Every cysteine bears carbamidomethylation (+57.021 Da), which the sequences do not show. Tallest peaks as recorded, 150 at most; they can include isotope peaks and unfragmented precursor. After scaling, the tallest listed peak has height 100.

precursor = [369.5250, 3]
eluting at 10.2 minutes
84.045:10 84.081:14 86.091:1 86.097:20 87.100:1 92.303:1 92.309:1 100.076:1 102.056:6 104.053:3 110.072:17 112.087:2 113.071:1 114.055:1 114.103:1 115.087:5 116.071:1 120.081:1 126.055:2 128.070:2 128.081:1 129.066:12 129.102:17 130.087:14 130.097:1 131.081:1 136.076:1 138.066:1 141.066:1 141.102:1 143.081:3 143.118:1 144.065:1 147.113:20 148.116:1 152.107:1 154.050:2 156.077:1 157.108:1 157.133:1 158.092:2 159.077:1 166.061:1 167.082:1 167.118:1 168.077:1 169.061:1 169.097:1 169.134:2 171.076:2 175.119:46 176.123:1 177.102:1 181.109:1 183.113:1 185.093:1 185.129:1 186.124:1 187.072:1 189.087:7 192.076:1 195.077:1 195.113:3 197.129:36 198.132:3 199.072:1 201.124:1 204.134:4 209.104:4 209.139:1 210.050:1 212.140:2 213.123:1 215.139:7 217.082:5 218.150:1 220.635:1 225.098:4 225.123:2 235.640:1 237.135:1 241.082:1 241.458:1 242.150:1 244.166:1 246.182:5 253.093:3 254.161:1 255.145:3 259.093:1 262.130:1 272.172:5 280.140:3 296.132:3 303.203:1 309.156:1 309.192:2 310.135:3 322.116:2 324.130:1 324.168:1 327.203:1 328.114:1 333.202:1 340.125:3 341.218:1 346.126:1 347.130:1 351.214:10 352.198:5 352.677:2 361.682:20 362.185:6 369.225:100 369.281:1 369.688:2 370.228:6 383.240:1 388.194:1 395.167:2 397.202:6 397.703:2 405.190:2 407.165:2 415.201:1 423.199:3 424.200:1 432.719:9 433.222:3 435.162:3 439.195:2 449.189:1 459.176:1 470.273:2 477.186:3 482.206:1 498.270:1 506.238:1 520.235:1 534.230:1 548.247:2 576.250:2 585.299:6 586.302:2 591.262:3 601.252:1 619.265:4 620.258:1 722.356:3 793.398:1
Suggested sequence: EIAAHDSHVK [confident, 99%]
Mods: none
Calculated mass: 1105.5516 Da
Intensity explained: 36%
Bond coverage: 8 of 9
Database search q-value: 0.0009
Species: Caenorhabditis elegans
Marked peaks:
84.045: imm E-H2O
84.081: imm K-NH3
86.097: imm L/I
87.100: imm L/I 13C
102.056: a1
110.072: imm H
129.102: y1-H2O
130.087: y1-NH3
147.113: y1
148.116: y1 13C
215.139: a2
225.123: b2-H2O
235.640: y4²⁺
246.182: y2
280.140: internal AAH
322.116: internal HDS-H2O
324.130: internal AHD
324.168: internal SHV
340.125: internal HDS
352.677: y6-H2O²⁺
361.682: y6²⁺
362.185: y6²⁺ 13C
383.240: y3
388.194: y7-H2O²⁺
395.167: internal AAHD
397.202: y7²⁺
397.703: y7²⁺ 13C
432.719: y8²⁺
433.222: y8²⁺ 13C
439.195: internal DSHV
470.273: y4
477.186: internal HDSH
585.299: y5
586.302: y5 13C
722.356: y6
793.398: y7

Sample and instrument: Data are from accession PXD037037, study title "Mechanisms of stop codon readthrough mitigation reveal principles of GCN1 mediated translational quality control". Organisms in this study: Caenorhabditis elegans and Homo sapiens. Protein digestion was performed with trypsin. Mass spectrometer: Q Exactive HF. Fragmentation method: HCD.